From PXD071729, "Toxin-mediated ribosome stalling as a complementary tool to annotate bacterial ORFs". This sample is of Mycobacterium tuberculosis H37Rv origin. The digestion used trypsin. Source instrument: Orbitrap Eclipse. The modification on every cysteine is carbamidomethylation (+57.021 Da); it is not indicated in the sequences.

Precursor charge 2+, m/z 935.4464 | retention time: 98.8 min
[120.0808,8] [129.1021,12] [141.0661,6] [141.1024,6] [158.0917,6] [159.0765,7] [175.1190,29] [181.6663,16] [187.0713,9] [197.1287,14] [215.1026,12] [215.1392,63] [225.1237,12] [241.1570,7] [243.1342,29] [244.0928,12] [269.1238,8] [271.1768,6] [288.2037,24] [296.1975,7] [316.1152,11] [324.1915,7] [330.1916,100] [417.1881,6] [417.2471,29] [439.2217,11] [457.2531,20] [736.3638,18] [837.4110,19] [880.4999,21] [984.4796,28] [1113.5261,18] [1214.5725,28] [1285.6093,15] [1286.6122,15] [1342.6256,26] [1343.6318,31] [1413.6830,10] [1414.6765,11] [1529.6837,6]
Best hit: ELVDAGATEFTGFDELR
Probability: 99%
PTMs: none | Chemical formula: C82H124N20O30 | Calculated mass: 1868.8792 Da | Source protein: Alanine--tRNA ligase (alaS, P9WFW7) | Organism: Mycobacterium tuberculosis | Observed mass: 1868.878 Da | Residues the ladder does not order: E1-L2, V3-A5, G12-D14
Fragment assignments:
120.0808  imm. F
141.0661  internal-TG-H2O
158.0917  y1-NH3
159.0765  internal-TG
175.1190  y1
187.0713  internal-DA
215.1026  internal-VD
215.1392  a2
225.1237  b2-H2O
243.1342  b2
244.0928  internal-DAG
271.1768  y2-NH3
288.2037  y2
324.1915  b3-H2O
417.2471  y3
439.2217  b4-H2O
736.3638  y6
837.4110  y7
984.4796  y8
1113.5261  y9
1214.5725  y10
1285.6093  y11
1286.6122  y11 isotope
1342.6256  y12
1343.6318  y12 isotope